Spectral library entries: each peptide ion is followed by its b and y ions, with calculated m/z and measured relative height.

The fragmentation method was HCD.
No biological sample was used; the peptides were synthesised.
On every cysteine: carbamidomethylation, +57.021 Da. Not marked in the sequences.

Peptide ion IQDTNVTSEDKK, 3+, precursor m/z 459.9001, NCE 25
138.108: 0.02 y_2^2+
147.113: 0.05 y_1
242.150: 0.25 b_2
275.208: 0.26 y_2
303.658: 0.06 y_5^2+
354.182: 0.16 y_6^2+
357.177: 0.05 b_3
390.235: 0.05 y_3
403.716: 0.04 y_7^2+
458.225: 0.04 b_4
460.738: 0.07 y_8^2+
511.262: 0.12 y_9^2+
519.277: 0.07 y_4
568.775: 1.00 y_10^2+
572.267: 0.33 b_5
606.309: 0.51 y_5
616.294: 0.04 b_11^2+
632.804: 0.67 y_11^2+
671.336: 0.14 b_6
707.357: 0.55 y_6
806.425: 0.05 y_7
920.468: 0.03 y_8
1021.516: 0.02 y_9

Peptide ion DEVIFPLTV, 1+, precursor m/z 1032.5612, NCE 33
219.134: 0.19 y_2
245.077: 0.57 b_2
332.218: 0.04 y_3
344.145: 1.00 b_3
429.271: 0.35 y_4
457.229: 0.18 b_4
576.339: 0.14 y_5
604.298: 0.02 b_5
701.350: 0.02 b_6

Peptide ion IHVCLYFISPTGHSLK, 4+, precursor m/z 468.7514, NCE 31
147.113: 0.10 y_1
251.150: 0.24 b_2
260.197: 0.01 y_2
312.170: 0.01 b_5^2+
321.682: 0.04 y_6^2+
347.229: 0.07 y_3
350.219: 0.22 b_3
362.870: 0.01 y_10^3+
370.208: 1.00 y_7^2+
393.702: 0.02 b_6^2+
413.725: 0.69 y_8^2+
470.267: 0.09 y_9^2+
484.288: 0.06 y_4
510.249: 0.68 b_4
541.309: 0.20 y_5
543.801: 0.09 y_10^2+
623.333: 0.86 b_5
625.332: 0.07 y_11^2+
642.357: 0.35 y_6
739.410: 0.72 y_7
786.397: 0.41 b_6
826.442: 0.87 y_8
933.465: 0.12 b_7
939.526: 0.11 y_9

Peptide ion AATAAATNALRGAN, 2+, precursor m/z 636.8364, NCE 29
133.061: 0.32 y_1
143.081: 0.18 b_2
244.129: 0.55 b_3
261.119: 0.11 y_3
315.166: 0.46 b_4
386.203: 0.43 b_5
408.720: 0.02 y_8^2+
417.220: 0.23 y_4
444.238: 0.02 y_9^2+
457.241: 0.15 b_6
479.757: 0.02 y_10^2+
506.780: 0.05 b_11^2+
515.275: 0.03 y_11^2+
530.305: 0.24 y_5
535.291: 0.08 b_12^2+
558.288: 0.04 b_7
565.799: 0.03 y_12^2+
601.342: 0.24 y_6
715.385: 0.51 y_7
743.368: 0.05 b_9
816.432: 0.98 y_8
887.469: 1.00 y_9
958.506: 0.89 y_10
1012.553: 0.24 b_11
1029.544: 0.29 y_11
1069.575: 0.04 b_12
1130.591: 0.10 y_12
1140.612: 0.10 b_13

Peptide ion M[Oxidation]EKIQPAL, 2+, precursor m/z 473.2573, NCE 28
132.102: 0.55 y_1
203.139: 0.07 y_2
277.085: 0.10 b_2
300.192: 0.75 y_3
323.665: 0.15 b_5^2+
372.191: 0.61 b_6^2+
405.180: 0.07 b_3
407.710: 0.40 b_7^2+
428.250: 0.02 y_4
518.264: 0.15 b_4
646.323: 1.00 b_5
669.429: 0.08 y_6
798.472: 0.03 y_7
814.413: 0.52 b_7

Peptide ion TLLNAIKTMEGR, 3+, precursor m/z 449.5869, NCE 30
175.119: 0.03 y_1
215.139: 0.31 b_2
232.140: 0.15 y_2
361.183: 0.18 y_3
417.729: 0.06 y_7^2+
453.247: 0.16 y_8^2+
492.223: 0.12 y_4
510.269: 0.44 y_9^2+
513.303: 0.01 b_5
558.310: 0.10 b_10^2+
566.811: 1.00 y_10^2+
593.271: 0.54 y_5
623.353: 0.17 y_11^2+
721.366: 0.55 y_6
834.450: 0.18 y_7
905.487: 0.14 y_8
1019.530: 0.05 y_9

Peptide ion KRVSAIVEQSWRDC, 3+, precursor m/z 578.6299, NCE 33
179.048: 0.88 y_1
271.674: 0.06 b_5^2+
285.203: 0.04 b_2
294.075: 0.14 y_2
318.632: 0.01 y_4^2+
328.216: 0.32 b_6^2+
362.148: 0.06 y_5^2+
377.750: 0.19 b_7^2+
384.272: 0.03 b_3
426.177: 0.03 y_6^2+
442.272: 0.15 b_8^2+
450.177: 0.34 y_3
471.304: 0.04 b_4
506.301: 0.06 b_9^2+
542.341: 0.42 b_5
549.817: 0.03 b_10^2+
636.256: 0.49 y_4
655.425: 0.99 b_6
720.907: 0.05 b_12^2+
723.288: 1.00 y_5
754.493: 0.39 b_7
778.421: 0.06 b_13^2+
851.346: 0.55 y_6
883.536: 0.22 b_8
980.389: 0.46 y_7
1079.458: 0.10 y_8

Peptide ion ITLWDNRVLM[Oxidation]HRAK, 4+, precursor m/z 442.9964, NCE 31
147.113: 0.12 y_1
215.139: 0.23 b_2
218.150: 0.03 y_2
329.676: 0.01 y_5^2+
374.251: 0.02 y_3
380.885: 0.08 y_9^3+
419.228: 0.02 y_10^3+
481.254: 0.16 y_11^3+
511.310: 0.04 y_4
513.803: 0.02 y_8^2+
518.949: 0.16 y_12^3+
541.624: 0.01 b_13^3+
552.631: 0.04 y_13^3+
570.825: 0.28 y_9^2+
628.338: 0.52 y_10^2+
629.329: 0.15 b_5
629.834: 0.05 b_10^2+
658.345: 0.06 y_5
721.378: 1.00 y_11^2+
771.429: 0.01 y_6
777.920: 0.04 y_12^2+